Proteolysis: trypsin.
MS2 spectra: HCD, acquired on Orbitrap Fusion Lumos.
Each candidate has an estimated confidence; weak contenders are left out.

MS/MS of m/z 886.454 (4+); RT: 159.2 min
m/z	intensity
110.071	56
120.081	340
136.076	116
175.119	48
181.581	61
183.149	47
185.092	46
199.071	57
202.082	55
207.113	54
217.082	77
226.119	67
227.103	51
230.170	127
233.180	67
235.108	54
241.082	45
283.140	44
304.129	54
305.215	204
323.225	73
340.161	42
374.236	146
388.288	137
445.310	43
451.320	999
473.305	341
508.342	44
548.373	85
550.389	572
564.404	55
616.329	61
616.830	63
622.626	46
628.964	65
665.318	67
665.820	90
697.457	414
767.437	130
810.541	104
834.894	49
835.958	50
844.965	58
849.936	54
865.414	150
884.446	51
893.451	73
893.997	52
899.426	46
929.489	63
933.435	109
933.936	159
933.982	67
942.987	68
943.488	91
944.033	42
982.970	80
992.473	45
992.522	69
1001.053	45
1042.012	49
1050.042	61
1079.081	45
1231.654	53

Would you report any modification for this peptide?
Affirmative: a TMTpro tag on the N-terminus, phosphorylation on S1, phosphorylation on T5 and a TMTpro tag on K25.

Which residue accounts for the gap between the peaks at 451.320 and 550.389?
The gap equals 99.069 and corresponds to valine (V), which has a residue mass of 99.068.

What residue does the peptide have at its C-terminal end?
K, that is, lysine.

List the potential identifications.
(+304.21)-S(+79.97)VPNT(+79.97)PLRPNQQSVVNSSFSELFVK(+304.21)
Match confidence: 99%

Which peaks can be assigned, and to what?
120.081 imm F | 199.071 int. SE-H2O | 202.082 int. NS | 207.113 int. SF-CO | 217.082 int. SE | 235.108 int. SF | 305.215 cleaved tag | 340.161 int. PNQ | 451.320 y1 | 473.305 b2-H3PO4 | 550.389 y2 | 616.329 b8-H3PO4²⁺ | 616.830 b8-H3PO4²⁺ iso1 | 665.318 b8²⁺ | 665.820 b8²⁺ iso1 | 697.457 y3 | 810.541 y4 | 834.894 b11²⁺ | 849.936 b12-H3PO4²⁺ | 865.414 b5-H3PO4 | 893.451 b13-H3PO4²⁺ | 933.435 b13-H2O²⁺ | 933.936 b13-NH3²⁺ | 942.987 b14-H3PO4²⁺ | 943.488 b14-H3PO4²⁺ iso1 | 982.970 b14-H2O²⁺ | 992.522 b15-H3PO4²⁺ | 1231.654 b8-H3PO4

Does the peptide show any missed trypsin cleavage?
None present.

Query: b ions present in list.
b8 and b11.